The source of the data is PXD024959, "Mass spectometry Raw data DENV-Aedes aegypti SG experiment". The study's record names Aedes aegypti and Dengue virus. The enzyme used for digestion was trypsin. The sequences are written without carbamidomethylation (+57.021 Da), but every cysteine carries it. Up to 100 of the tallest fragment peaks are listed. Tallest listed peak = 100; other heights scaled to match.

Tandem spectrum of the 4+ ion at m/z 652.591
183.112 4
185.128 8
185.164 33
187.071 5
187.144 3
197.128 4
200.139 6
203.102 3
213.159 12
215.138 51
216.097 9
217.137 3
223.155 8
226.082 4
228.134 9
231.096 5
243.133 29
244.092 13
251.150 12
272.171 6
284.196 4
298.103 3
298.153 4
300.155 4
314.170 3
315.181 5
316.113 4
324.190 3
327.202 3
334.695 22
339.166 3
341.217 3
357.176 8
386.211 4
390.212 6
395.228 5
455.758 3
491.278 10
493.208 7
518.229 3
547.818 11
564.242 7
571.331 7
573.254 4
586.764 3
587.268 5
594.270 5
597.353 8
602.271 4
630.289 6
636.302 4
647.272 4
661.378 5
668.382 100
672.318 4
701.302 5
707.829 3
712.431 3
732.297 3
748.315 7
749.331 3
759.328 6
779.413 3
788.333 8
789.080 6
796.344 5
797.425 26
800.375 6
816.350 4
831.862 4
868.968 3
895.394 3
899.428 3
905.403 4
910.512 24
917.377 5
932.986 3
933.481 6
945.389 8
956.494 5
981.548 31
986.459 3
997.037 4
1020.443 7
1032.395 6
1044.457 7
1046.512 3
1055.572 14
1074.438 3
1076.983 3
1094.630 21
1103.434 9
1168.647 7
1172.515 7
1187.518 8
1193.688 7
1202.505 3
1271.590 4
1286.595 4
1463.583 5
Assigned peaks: int LA = 185.128, int VL-CO = 185.164, int EG = 187.071, int VQ-CO = 200.139, int VL = 213.159, a2+ = 215.138, int VQ = 228.134, b2+ = 243.133, y2+ = 272.171, int VLA = 284.196, int EGE-H2O = 298.103, b3+ = 300.155, int ALE = 314.170, int WK = 315.181, int EGE = 316.113, int VQV = 327.202, y6++ = 334.695, int EVQ-H2O = 339.166, int QVL = 341.217, int EVQ = 357.176, y3+ = 386.211, y7-H2O++ = 390.212, y8++ = 455.758, y9++ = 491.278, y10++ = 547.818, y5+ = 571.331, b10++ = 594.270, y11++ = 597.353, y12++ = 661.378, y6+ = 668.382, b12++ = 707.829, y7-H2O+ = 779.413, y21+++ = 789.080, y7+ = 797.425, y8+ = 910.512, y17++ = 932.986, y17++ 13C = 933.481, y9+ = 981.548, y18++ = 997.037, y10+ = 1094.630, b10+ = 1187.518, y11+ = 1193.688, b11+ = 1286.595
Top hit: LEGEWKEGEEVQVLALEPGKNPR, 99%
Share of listed intensity explained: 64%
Cleavages seen: 15 of 22
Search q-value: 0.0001
Precursor neutral mass: 2606.335 Da
Order not fixed by the main ion series: L1-E2, E4-W5, E7-E10, G19-K20, P22-R23